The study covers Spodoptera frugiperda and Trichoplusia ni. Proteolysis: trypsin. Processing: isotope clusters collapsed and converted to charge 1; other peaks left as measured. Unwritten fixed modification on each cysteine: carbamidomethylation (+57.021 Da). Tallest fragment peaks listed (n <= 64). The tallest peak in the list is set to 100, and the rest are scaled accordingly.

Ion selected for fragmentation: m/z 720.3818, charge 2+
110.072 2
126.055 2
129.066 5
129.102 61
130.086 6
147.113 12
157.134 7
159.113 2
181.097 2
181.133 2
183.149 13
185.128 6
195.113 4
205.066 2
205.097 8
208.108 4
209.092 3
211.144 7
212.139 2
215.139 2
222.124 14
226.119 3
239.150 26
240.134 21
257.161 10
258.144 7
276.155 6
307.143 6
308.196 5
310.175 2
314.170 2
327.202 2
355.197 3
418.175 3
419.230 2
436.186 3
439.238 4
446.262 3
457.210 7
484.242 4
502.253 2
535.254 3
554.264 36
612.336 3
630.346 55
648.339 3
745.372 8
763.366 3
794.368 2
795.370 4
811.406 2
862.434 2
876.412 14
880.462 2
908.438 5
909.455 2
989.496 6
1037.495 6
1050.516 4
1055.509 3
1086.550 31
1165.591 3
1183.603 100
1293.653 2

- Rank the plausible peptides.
  KQPPIMDPSGLEK
Conf.: 99%

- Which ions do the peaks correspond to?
  129.102 y1-H2O; 130.086 y1-NH3; 147.113 y1; 183.149 PI-CO internal; 195.113 PP internal; 211.144 PI internal; 226.119 QP internal; 239.150 b2-H2O; 240.134 b2-NH3; 257.161 b2; 258.144 y2-H2O; 276.155 y2; 308.196 PPI internal; 355.197 PSGL internal; 439.238 PPIM internal; 446.262 y4; 457.210 PIMD internal; 484.242 PSGLE internal; 554.264 PPIMD internal; 612.336 y6-H2O; 630.346 y6; 745.372 y7; 876.412 y8; 989.496 y9; 1086.550 y10; 1165.591 y11-H2O; 1183.603 y11; 1293.653 b12

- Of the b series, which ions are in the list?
  b2 and b12.

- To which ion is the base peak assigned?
  m/z 1183.603: y11, the last 11 residues (PPIMDPSGLEK), charge 1+.